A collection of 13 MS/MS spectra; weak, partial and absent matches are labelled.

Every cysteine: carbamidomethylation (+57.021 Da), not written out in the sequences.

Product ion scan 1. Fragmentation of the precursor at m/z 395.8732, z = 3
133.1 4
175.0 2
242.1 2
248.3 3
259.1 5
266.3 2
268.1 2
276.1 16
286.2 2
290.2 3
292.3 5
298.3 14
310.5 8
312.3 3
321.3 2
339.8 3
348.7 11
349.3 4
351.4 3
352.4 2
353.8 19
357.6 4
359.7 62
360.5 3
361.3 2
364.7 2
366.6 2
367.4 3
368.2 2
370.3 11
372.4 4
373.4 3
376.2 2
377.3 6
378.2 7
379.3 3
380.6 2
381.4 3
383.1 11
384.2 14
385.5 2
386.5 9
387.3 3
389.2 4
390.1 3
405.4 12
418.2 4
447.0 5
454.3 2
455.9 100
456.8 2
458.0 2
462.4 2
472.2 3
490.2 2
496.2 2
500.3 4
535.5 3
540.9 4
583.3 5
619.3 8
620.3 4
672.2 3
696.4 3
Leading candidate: DCTILSIAHR
Assignment confidence: confident
Error: +0.5 ppm
Precursor neutral mass: 1184.598 Da
Residues whose order the peaks leave open: D1-C2, H9-R10
Labelled peaks: {"y8++": 455.9, "b2": 276.1, "y8-H2O+++": 298.3, "y7++": 405.4, "y6++": 348.7, "y3": 383.1, "y5": 583.3, "y2": 312.3, "y6": 696.4, "y4": 496.2, "b4": 490.2}

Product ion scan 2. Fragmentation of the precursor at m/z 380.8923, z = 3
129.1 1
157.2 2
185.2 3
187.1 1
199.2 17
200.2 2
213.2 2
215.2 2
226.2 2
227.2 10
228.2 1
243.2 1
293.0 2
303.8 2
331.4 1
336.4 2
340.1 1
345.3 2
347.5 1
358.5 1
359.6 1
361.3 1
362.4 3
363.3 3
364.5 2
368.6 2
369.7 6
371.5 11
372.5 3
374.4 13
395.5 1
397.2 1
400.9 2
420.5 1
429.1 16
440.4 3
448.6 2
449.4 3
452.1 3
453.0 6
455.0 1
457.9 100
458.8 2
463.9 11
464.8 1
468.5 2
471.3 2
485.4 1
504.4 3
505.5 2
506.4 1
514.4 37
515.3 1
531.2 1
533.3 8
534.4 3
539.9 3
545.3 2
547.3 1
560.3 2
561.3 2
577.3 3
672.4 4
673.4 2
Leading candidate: LLNKPEDALK
Assignment confidence: probable
Error: +0.0 ppm
Precursor neutral mass: 1139.655 Da
Residues whose order the peaks leave open: N3-K4, P5-K10
Labelled peaks: {"y8++": 457.9, "y9++": 514.4, "a2": 199.2, "b2": 227.2, "y6": 672.4, "y6 M+1": 673.4}

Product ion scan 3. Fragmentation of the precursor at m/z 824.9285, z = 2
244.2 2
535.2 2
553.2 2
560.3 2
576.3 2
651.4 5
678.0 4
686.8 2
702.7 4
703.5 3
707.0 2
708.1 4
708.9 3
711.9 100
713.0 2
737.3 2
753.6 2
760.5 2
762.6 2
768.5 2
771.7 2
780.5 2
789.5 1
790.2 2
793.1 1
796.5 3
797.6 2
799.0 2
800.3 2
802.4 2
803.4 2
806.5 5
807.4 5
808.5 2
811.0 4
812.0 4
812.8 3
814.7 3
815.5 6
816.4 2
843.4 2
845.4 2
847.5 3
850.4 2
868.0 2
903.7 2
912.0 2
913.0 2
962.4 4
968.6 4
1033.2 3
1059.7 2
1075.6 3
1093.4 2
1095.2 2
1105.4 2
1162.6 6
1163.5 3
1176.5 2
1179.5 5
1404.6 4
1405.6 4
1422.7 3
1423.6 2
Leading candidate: IIPYSIDSSLSNDPK
Assignment confidence: confident
Error: +4.2 ppm
Precursor neutral mass: 1647.842 Da
Residues whose order the peaks leave open: P3-Y4, S8-K15
Labelled peaks: {"y13++": 711.9, "y11": 1162.6, "y13-H2O": 1404.6, "y9": 962.4, "y13": 1422.7, "y8": 847.5, "y11 M+1": 1163.5, "y10": 1075.6, "b7": 802.4, "y13 M+1": 1423.6}

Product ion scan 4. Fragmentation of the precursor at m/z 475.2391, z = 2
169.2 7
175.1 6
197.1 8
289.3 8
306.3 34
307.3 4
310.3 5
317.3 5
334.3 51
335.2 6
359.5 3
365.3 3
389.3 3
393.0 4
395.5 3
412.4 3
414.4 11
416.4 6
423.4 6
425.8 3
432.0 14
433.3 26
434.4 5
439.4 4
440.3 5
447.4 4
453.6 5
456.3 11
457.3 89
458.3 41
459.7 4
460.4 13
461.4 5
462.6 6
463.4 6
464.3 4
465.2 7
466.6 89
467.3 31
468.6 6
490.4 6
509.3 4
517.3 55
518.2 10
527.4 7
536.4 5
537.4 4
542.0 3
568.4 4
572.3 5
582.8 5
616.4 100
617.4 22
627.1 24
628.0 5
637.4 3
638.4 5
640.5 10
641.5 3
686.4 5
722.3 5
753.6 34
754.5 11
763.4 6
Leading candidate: WFVGPMGR
Assignment confidence: confident
Error: -0.4 ppm
Precursor neutral mass: 948.464 Da
Residues whose order the peaks leave open: P5-G7
Labelled peaks: {"y6": 616.4, "parent-H2O++": 466.6, "y5": 517.3, "b2": 334.3, "a2": 306.3, "b3": 433.3, "y6 M+1": 617.4, "y4": 460.4, "y5 M+1": 518.2, "y1": 175.1, "b4": 490.4, "y7": 763.4, "b3 M+1": 434.4, "y4 M+1": 461.4}

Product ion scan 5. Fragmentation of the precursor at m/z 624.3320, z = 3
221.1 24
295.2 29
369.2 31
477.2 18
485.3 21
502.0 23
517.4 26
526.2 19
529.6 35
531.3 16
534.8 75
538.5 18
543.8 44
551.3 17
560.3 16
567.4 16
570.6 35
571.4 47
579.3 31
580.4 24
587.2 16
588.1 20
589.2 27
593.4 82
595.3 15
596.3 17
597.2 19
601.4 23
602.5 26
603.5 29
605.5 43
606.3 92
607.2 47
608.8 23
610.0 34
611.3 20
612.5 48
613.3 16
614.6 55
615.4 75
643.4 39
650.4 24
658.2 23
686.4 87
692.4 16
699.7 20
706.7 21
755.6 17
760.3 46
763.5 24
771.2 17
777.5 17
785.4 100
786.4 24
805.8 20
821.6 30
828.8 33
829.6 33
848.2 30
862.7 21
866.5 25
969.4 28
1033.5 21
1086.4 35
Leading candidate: LEGPFNIESVVDPIDVK
Assignment confidence: probable
Error: +0.9 ppm
Precursor neutral mass: 1869.974 Da
Residues whose order the peaks leave open: L1-N6, I7-V10, I14-K17
Labelled peaks: {"y7": 785.4, "y6": 686.4, "b11++": 593.4, "b10-H2O++": 534.8, "y5": 571.4, "b10++": 543.8, "b10": 1086.4, "b6": 658.2, "b9-H2O++": 485.3, "b13++": 699.7, "b5-H2O": 526.2}

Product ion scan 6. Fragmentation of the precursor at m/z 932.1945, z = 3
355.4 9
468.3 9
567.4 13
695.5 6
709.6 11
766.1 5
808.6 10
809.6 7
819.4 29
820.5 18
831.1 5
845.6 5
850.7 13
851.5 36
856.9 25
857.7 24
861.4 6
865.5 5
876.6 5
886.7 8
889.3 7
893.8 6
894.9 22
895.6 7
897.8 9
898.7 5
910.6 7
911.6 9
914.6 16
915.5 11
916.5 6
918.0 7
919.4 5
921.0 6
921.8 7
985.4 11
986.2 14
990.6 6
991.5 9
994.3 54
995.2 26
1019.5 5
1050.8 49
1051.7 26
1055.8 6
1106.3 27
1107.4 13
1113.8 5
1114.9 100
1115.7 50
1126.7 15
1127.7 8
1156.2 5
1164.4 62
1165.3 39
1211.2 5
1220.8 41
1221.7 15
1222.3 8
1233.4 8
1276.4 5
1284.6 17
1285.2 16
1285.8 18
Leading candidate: LIQLVQLQAQEIDALKEEIMLLSR
Assignment confidence: probable
Error: -2.0 ppm
Protein: Cilia-and flagella-associated protein 44 (A0A8W8KXQ6)
Precursor neutral mass: 2793.562 Da
Residues whose order the peaks leave open: Q8-E11, D13-E17, E18-R24
Labelled peaks: {"y19++": 1114.9, "y20++": 1164.4, "y17++": 994.3, "y18++": 1050.8, "y21++": 1220.8, "y22+++": 856.9, "y15++ or y23+++": 894.9, "y22++ or y11-H2O": 1284.6, "b5": 567.4, "y12++": 709.6, "b7": 808.6, "b3": 355.4, "b4": 468.3, "b6": 695.5, "y16-H2O++": 921.0, "y7": 861.4, "y13++": 766.1}

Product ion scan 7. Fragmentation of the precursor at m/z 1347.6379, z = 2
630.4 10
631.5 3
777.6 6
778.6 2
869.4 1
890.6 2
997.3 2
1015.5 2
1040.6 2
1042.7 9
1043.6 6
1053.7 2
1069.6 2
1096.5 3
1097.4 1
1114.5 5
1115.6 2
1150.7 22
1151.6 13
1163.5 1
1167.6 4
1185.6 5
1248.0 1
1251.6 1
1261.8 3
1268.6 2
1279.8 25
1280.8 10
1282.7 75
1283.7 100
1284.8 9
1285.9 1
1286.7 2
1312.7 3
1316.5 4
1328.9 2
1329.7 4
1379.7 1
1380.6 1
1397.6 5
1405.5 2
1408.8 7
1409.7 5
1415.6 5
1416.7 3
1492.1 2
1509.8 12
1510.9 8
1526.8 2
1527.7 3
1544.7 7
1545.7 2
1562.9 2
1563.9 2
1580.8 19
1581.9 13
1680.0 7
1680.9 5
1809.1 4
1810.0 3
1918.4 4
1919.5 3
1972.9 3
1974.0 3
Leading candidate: GDGQMYAYEVATEEPYLFPLATTK
Assignment confidence: confident
Error: +1.5 ppm
Precursor neutral mass: 2693.261 Da
Residues whose order the peaks leave open: G1-Y8, P19-K24
Labelled peaks: {"y11": 1279.8, "y10": 1150.7, "y14": 1580.8, "y14 M+1": 1581.9, "y10 M+1": 1151.6, "y13": 1509.8, "y6": 630.4, "y11 M+1": 1280.8, "y13 M+1": 1510.9, "y15": 1680.0, "b14": 1544.7, "y12": 1408.8, "y7": 777.6, "y15 M+1": 1680.9, "y12 M+1": 1409.7, "b13": 1415.6, "b11": 1185.6, "b10": 1114.5, "b13-H2O": 1397.6, "y16": 1809.1, "b11-H2O": 1167.6, "y16 M+1": 1810.0, "b13 M+1": 1416.7, "y6 M+1": 631.5, "b14-NH3": 1527.7, "b10-H2O": 1096.5, "y9": 1053.7, "b10 M+1": 1115.6, "b9": 1015.5, "b14-H2O": 1526.8, "y8": 890.6, "b12": 1286.7, "b12-H2O": 1268.6, "y7 M+1": 778.6, "b14 M+1": 1545.7}

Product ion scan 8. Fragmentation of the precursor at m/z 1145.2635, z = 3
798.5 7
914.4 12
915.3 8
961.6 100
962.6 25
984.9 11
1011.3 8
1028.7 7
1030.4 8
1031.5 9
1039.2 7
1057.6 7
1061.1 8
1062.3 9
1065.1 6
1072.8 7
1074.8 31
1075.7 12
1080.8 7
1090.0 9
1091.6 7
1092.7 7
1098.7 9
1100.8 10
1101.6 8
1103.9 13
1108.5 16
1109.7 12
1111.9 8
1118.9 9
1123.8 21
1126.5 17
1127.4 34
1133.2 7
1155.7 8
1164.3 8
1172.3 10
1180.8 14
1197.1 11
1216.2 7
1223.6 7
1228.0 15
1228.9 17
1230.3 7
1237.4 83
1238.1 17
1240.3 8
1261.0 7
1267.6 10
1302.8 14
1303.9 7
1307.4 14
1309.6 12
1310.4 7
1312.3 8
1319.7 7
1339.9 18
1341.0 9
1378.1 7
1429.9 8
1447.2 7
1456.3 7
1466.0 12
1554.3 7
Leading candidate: GFDPISPLLHELTFQAMAYDLLPIINDVYK
Assignment confidence: possible
Precursor neutral mass: 3432.769 Da
Labelled peaks: {"y8": 961.6, "b22++": 1237.4, "y9": 1074.8, "y8 M+1": 962.6, "y29+++": 1126.5, "y11": 1302.8, "b21++": 1180.8, "y12": 1466.0, "y9 M+1": 1075.7, "b18++": 984.9, "b12": 1319.7, "y11 M+1": 1303.9}

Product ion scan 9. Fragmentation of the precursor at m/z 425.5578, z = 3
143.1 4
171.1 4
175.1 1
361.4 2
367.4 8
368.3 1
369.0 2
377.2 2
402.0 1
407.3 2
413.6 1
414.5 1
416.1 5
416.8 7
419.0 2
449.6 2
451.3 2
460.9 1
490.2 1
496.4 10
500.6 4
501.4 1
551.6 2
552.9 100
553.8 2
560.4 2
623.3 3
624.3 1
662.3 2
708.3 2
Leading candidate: AVIDKEEISDR
Assignment confidence: confident
Error: +0.1 ppm
Precursor neutral mass: 1273.652 Da
Residues whose order the peaks leave open: A1-V2, D4-I8, S9-R11
Labelled peaks: {"y9++": 552.9, "y8++": 496.4, "b2": 171.1, "a2": 143.1, "y3": 377.2}

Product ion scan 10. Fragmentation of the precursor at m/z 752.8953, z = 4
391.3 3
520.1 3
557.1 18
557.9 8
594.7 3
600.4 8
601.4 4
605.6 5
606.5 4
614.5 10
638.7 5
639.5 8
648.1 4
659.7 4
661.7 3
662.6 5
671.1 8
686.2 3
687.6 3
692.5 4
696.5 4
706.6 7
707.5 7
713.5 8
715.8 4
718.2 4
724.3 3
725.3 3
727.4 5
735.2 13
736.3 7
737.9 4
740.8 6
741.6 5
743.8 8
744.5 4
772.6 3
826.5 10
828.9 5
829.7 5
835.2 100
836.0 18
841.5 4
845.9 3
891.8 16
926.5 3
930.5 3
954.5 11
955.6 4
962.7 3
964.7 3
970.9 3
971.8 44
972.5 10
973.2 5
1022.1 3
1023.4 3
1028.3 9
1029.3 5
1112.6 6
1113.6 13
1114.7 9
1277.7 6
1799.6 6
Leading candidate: IKEENLNIICIPTSFQANQLIQEHR
Assignment confidence: probable
Error: -0.9 ppm
Precursor neutral mass: 3007.552 Da
Residues whose order the peaks leave open: I1-L6, P12-S14, F15-R25
Labelled peaks: {"y14++": 835.2, "y16++": 971.8, "y14+++": 557.1, "y15++": 891.8, "b8": 954.5, "b5 or b10++": 614.5, "y17++": 1028.3, "b11++": 671.1, "b6": 727.4, "b7": 841.5, "y11++": 692.5, "b8 M+1": 955.6}

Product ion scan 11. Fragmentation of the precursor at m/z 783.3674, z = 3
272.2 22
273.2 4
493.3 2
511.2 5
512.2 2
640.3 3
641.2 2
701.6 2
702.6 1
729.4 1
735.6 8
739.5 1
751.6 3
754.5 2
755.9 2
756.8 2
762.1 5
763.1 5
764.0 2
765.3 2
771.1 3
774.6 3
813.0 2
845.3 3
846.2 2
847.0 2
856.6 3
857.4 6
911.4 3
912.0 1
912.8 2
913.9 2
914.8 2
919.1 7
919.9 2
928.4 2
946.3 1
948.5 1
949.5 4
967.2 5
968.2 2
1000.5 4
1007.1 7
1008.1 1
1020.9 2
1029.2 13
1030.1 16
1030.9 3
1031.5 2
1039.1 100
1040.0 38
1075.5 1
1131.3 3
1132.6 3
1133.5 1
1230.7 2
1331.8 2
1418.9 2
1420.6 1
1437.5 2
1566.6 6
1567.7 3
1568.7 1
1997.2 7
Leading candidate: SGM(ox)GYM(ox)STVGYTGIEPGIKDPR
Assignment confidence: probable
Error: -0.9 ppm
Precursor neutral mass: 2347.080 Da
Residues whose order the peaks leave open: S7-T8, V9-I14, P16-D20, P21-R22
Labelled peaks: {"b20++": 1039.1, "y2": 272.2, "b20-H2O++": 1030.1, "y19++": 1029.2, "y20+++": 735.6, "y17++": 919.1, "b15": 1566.6, "y18++": 1000.5, "y21++": 1131.3, "y16++": 845.3, "y14++": 751.6, "b15 M+1": 1567.7, "y8": 911.4, "b9-H2O": 928.4, "b14": 1437.5}

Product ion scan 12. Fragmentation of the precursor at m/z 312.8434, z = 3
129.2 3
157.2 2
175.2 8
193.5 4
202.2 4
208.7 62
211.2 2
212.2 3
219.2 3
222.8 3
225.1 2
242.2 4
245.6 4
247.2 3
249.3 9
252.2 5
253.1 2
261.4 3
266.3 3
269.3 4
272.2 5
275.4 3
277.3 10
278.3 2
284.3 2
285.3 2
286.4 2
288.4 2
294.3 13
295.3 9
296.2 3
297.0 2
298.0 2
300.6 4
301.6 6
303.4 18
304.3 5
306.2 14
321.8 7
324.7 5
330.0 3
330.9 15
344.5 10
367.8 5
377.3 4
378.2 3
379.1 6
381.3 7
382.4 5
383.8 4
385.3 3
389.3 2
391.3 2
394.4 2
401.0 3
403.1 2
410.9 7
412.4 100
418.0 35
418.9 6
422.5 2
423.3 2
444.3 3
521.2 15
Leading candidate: IYEDIKR
Assignment confidence: confident
Error: +0.8 ppm
Protein: ODAD1 central coiled coil region domain-containing protein (CGI_10021888, K1PIB2)
Precursor neutral mass: 935.508 Da
Residues whose order the peaks leave open: E3-D4
Labelled peaks: {"y6++": 412.4, "y3++": 208.7, "y2": 303.4, "y5++": 330.9, "b4": 521.2, "b2": 277.3, "a2": 249.3, "y1": 175.2}

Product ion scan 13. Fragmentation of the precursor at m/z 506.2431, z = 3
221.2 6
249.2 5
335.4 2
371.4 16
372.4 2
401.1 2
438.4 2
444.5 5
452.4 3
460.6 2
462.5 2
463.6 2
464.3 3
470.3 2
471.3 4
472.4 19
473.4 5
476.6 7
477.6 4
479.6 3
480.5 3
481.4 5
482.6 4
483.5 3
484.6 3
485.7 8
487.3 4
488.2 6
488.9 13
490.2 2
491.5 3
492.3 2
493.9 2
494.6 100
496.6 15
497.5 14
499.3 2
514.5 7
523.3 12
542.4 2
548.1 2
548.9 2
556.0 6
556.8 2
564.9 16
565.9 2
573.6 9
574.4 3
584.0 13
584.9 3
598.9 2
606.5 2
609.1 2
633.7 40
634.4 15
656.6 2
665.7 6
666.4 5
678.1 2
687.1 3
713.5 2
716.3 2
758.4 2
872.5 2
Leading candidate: SGSFHAENNTTPVR
Assignment confidence: probable
Error: +0.6 ppm
Precursor neutral mass: 1515.707 Da
Residues whose order the peaks leave open: S1-G2, S3-N9, P12-R14
Labelled peaks: {"y4": 472.4, "b11-H2O++": 564.9, "y3": 371.4, "b10++": 523.3, "y5": 573.6, "y4 M+1": 473.4, "y12++": 687.1, "y5 M+1": 574.4, "y3 M+1": 372.4}

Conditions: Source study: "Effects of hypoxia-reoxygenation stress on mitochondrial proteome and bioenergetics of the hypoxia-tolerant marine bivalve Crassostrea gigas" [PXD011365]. The analysed material came from Magallana gigas. Recorded for this sample: material: gill mitochondria; extract: phosphoprotein-enriched mitochondrial proteins. Proteolysis: trypsin. Expect fragment mass errors of up to 0.5 m/z.